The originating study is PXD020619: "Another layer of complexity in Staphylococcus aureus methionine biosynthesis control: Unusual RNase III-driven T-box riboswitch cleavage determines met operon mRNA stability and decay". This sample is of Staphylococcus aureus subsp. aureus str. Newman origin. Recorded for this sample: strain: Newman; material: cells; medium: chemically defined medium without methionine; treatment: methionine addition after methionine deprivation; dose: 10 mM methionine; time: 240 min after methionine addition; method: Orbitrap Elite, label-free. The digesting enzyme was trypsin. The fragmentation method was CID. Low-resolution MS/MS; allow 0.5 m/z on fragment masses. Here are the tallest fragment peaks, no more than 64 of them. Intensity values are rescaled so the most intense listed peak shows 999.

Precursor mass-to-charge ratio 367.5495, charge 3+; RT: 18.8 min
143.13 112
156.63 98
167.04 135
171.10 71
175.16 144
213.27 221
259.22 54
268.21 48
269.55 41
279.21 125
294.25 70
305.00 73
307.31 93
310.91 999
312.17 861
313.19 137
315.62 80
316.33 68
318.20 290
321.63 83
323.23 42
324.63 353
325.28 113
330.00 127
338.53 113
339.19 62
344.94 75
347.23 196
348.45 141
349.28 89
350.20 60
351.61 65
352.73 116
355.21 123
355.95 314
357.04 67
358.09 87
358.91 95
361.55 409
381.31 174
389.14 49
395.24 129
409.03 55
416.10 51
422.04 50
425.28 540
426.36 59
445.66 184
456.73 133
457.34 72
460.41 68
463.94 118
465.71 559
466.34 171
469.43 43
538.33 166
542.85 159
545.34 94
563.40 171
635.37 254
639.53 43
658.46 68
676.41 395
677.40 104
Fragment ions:
a2 143.13
y2^2 156.63
b2 171.10
y1 175.16
y3^2 213.27
y2-18 294.25
y7^3 310.91
y2 312.17
b3-18 347.23
precursor-18^3 361.55
b7^2 395.24
y3 425.28
y3 M+1 426.36
b8^2 463.94
y7^2 465.71
y4 538.33
b5-18 545.34
b5 563.40
y5 639.53
b6 676.41
b6 M+1 677.40
Call: GLH[Carbamidomethyl]PTLIHR (likely)